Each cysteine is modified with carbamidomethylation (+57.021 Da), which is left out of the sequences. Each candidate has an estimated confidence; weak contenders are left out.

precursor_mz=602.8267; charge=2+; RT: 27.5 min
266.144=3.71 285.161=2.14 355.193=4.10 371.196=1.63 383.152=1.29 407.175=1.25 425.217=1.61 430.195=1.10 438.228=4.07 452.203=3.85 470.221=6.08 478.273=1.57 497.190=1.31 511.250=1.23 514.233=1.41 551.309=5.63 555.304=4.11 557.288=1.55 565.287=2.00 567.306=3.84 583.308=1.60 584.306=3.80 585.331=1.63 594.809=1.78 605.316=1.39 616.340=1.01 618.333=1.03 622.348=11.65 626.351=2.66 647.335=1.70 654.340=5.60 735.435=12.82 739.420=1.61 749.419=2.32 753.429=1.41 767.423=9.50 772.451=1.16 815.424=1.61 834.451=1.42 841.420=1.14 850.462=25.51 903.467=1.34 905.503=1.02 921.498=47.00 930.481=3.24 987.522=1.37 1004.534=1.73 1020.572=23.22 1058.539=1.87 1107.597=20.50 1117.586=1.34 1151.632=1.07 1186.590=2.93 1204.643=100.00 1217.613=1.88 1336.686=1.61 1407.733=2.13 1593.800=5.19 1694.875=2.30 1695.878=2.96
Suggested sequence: PSVADIALYQK, probability 99%
PTMs: none
Formula: C55H89N13O17
Monoisotopic mass: 1203.6499 Da
Matched intensity: 80%
Protein: tRNA-binding domain-containing protein (PDIGIT_LOCUS1919, A0A9W4XHN4)
Observed mass: 1203.639 Da
Order not fixed by the main ion series: none
Labelled peaks:
1204.643: parent
921.498: y8
850.462: y7
1020.572: y9
1107.597: y10
735.435: y6
622.348: y5
767.423: b8
470.221: b5
551.309: y4
654.340: b7
355.193: b4
438.228: y3
452.203: b5-H2O
266.144: b3-H2O
930.481: b9
749.419: b8-H2O
565.287: b6-H2O
1058.539: b10
583.308: b6
605.316: y5-NH3

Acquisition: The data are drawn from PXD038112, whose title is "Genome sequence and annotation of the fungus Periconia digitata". The biological source of the sample is Periconia digitata. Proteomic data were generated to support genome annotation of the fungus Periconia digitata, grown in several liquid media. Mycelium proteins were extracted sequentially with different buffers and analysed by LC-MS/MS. Sample details: strain: Y3 (CNCM I-4278); material: mycelium. Proteins were digested with trypsin. Data were collected on timsTOF Pro.